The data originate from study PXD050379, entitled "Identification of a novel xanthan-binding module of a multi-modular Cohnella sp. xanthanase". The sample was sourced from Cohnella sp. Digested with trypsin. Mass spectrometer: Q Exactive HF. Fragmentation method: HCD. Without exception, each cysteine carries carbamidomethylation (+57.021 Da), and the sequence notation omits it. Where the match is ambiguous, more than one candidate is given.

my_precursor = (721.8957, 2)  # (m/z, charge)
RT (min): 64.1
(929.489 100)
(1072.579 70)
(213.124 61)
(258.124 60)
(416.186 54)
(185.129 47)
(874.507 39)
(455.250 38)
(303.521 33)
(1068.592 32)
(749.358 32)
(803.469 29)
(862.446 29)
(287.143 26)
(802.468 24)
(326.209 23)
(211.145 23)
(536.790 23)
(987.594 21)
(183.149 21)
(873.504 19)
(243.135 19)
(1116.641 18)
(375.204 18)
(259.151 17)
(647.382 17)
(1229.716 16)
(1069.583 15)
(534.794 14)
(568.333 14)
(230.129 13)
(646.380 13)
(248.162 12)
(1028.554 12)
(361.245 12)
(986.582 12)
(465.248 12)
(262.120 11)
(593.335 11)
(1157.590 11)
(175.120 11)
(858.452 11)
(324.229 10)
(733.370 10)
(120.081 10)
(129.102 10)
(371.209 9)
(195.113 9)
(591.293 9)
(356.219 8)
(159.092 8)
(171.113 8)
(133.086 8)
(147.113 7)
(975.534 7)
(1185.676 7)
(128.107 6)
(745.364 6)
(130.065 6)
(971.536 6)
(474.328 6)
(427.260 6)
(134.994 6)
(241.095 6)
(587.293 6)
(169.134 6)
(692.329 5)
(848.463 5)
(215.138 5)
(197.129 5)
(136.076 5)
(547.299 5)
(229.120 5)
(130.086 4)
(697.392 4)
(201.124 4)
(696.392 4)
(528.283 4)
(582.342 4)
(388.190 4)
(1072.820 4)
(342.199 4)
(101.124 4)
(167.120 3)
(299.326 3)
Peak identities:
175.12	y1 +R
591.29	y4 +PW[Dioxidation]T
692.33	y5 +T
749.36	y6 +G
862.45	y7 +L
975.53	y8 +L
1072.58	y9 +P
536.79	y9++
1185.68	y10 +L
593.34	y10++
258.12	b2 +WA
371.21	b3 +L
528.28	y9-NH3++
230.13	a2
324.23	int(LPL)
159.09	imm. W
What it could be:
1. WALPLLGTPW[Dioxidation]TR: highly likely
Elemental formula: C69H103N17O17 | Cleavages seen: 8 of 11 | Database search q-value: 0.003 | From protein: Thiosulfate dehydrogenase [quinone] large subunit (DFP98_1674, A0A3D9HQ77) | Residues: 171-182 | Observed mass: 1441.777 Da | Order taken from the database: W1-A2, P9-T11